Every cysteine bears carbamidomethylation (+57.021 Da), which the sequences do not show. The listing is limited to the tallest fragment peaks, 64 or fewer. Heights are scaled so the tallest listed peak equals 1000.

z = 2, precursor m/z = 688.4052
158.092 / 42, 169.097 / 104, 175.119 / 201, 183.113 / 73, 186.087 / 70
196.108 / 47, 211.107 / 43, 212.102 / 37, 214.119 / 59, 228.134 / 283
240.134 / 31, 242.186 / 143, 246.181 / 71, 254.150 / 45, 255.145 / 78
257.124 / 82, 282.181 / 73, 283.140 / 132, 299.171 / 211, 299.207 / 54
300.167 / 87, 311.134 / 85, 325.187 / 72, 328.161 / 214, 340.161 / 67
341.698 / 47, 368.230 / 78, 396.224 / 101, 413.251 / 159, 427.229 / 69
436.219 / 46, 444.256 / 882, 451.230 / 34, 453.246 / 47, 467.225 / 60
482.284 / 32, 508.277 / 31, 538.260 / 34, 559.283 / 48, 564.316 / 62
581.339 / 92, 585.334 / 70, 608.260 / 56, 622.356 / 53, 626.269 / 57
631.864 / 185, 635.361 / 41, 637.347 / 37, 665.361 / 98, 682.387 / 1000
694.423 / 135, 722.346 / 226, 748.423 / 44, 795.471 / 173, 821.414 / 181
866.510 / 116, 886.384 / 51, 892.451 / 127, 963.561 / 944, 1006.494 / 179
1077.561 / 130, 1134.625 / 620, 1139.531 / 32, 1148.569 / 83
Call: IKGNPALPPLAER
Estimated confidence: near certain, 99%
Also possible: nothing close
Precursor mass error: -1.8 ppm; Share of listed intensity explained: 54%; Cleavages seen: 9 of 12; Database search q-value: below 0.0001; Protein match: Oligopeptide ABC transporter, periplasmic oligopeptide-binding protein (SPO0706, Q5LVJ5); Position in protein: 70-82; Species: Ruegeria pomeroyi; Order not shown by the fragments: P9-E12
Peak assignments: 158.092 y1-17, 169.097 int. PA, 175.119 y1, 212.102 int. NP, 242.186 b2, 282.181 b3-17, 283.140 int. NPA, 299.207 b3, 300.167 int. KGN, 340.161 int. GNPA, 341.698 y6^2, 396.224 b4-17, 413.251 b4, 482.284 y9^2, 508.277 int. PPLAE, 564.316 b6-17, 581.339 b6, 585.334 y5, 631.864 y12^2, 665.361 y6-17, 682.387 y6, 694.423 b7, 795.471 y7, 866.510 y8, 963.561 y9, 1134.625 y11
Looks chimeric with: LNAANAVYDPATR [z=2] - 228.134 b2, 299.171 b3, 444.256 y4, 559.283 y5, 722.346 y6, 821.414 y7, 892.451 y8, 1006.494 y9, 1148.569 y11

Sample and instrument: The study's record names Alteromonas macleodii and Ruegeria pomeroyi DSS-3. Recorded for this sample: strain: DSS-3; material: cells; medium: acetate. Proteolysis was carried out with trypsin. The mass spectrometer was Orbitrap Fusion.